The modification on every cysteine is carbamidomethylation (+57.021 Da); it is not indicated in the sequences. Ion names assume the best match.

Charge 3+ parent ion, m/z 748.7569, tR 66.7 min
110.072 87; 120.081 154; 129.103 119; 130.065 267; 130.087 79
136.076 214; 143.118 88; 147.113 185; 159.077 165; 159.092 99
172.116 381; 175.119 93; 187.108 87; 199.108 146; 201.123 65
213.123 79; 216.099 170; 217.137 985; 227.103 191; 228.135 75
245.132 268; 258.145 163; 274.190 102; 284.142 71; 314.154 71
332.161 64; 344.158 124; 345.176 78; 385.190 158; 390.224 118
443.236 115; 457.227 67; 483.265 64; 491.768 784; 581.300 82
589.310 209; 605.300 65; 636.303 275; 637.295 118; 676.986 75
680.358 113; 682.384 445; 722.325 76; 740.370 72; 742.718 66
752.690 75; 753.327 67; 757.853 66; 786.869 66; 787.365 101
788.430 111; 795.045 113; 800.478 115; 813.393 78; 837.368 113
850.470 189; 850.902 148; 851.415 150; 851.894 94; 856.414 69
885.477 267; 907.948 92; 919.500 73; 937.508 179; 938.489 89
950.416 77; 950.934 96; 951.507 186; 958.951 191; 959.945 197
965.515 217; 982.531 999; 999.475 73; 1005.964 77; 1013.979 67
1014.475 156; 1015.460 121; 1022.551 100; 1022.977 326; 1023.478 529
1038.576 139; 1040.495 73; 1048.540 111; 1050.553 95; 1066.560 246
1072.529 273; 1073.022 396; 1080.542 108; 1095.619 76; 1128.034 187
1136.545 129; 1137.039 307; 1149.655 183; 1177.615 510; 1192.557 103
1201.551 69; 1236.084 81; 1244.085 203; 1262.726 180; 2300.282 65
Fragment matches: y1 (175.119), y7 (788.430), y8 (885.477), y8 2+ (443.236), y9 (982.531), y9 2+ (491.768), y10 (1095.619), b2 2+ (129.103), b7 (800.478), b10 (1149.655), b11 (1262.726), y9-NH3 (965.515), y9-NH3 2+ (483.265), b4-H2O 2+ (228.135), int SVA (258.145), int KTD (345.176), Y immonium (136.076)
Candidate sequences:
1. KKTDTLLYSVLPPSVANELR (good)
Modified residues: none | Molecular formula: C101H170N26O31 | Error: -1.6 ppm | Intensity explained: 23% | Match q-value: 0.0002

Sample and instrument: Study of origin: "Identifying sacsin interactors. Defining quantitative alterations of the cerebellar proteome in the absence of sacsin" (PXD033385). Species listed for the study: Homo sapiens and Mus musculus. Recorded for this sample: strain: C57BL/6; material: cerebellum; genotype: wild type; extract: whole tissue lysate (8 M urea); method: Orbitrap Exploris 480. Enzyme: trypsin. Ions fragmented via HCD.